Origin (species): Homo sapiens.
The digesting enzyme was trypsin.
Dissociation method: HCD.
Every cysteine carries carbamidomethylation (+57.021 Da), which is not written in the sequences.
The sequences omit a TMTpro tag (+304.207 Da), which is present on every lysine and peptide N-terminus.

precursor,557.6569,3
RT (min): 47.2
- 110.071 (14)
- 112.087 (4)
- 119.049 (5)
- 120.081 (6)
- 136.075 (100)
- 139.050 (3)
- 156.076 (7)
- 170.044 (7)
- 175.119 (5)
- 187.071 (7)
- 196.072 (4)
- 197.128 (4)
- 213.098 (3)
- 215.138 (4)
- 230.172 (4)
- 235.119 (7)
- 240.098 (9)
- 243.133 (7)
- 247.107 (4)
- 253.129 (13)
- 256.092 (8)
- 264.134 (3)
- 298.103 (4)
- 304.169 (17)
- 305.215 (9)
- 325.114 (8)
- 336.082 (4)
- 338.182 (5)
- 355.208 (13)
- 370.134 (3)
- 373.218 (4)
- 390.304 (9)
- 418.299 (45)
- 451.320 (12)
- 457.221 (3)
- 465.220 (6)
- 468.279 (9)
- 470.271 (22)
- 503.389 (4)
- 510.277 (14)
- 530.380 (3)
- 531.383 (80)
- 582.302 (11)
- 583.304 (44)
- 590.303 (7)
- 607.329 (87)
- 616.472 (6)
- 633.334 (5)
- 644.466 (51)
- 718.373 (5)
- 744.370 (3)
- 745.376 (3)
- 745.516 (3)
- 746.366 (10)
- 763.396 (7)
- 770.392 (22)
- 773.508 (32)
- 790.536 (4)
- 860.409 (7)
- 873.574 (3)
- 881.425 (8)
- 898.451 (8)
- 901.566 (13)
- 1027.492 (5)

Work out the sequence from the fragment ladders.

Precursor (3+) at m/z 557.6569: neutral mass 1669.949 Da.

y series, read from the C-terminus, starting from water plus a proton (19.018):
y1 156.076: +137.058 = H
y2 253.129: +97.053 = P
y4 510.277: +257.148 = possibly R + T
y5 607.329: +97.052 = P
y6 770.392: +163.063 = Y
y7 898.451: +128.059 = Q
y8 1027.492: +129.041 = E
Final y -> MH+: 643.46 = an unassigned stretch

b ions: N-terminus first, starting mass one proton (1.007):
b1 418.299: +417.292 = L/I with the terminal +304.21
b2 531.383: +113.084 = L/I
b3 644.466: +113.083 = L/I
b4 773.508: +129.042 = E
b5 901.566: +128.058 = Q

These singly charged ions give only part of the sequence: LLLEQYP<257.148>PH. Read L as L or I.

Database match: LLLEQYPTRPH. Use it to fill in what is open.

Gap 257.148 -> TR (257.149)
Its calculated mass is 1669.948 Da, and the precursor gives 1669.949.

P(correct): 99%
Peak identities: 156.076 -> y1+ +H | 253.129 -> y2+ +P | 510.277 -> y4+ +TR | 607.329 -> y5+ +P | 304.169 -> y5++ | 770.392 -> y6+ +Y | 898.451 -> y7+ +Q | 1027.492 -> y8+ +E | 418.299 -> b1+ +L | 531.383 -> b2+ +L | 644.466 -> b3+ +L | 773.508 -> b4+ +E | 901.566 -> b5+ +Q | 235.119 -> y2-H2O+ | 590.303 -> y5-NH3+ | 881.425 -> y7-NH3+ | 390.304 -> a1+ | 503.389 -> a2+ | 616.472 -> a3+ | 745.516 -> a4+ | 873.574 -> a5+ | 215.138 -> internal LE-CO | 243.133 -> internal LE | 355.208 -> internal PTR | 110.071 -> imm(H) | 112.087 -> imm(R-NH3) | 136.075 -> imm(Y) | 305.215 -> cleaved tag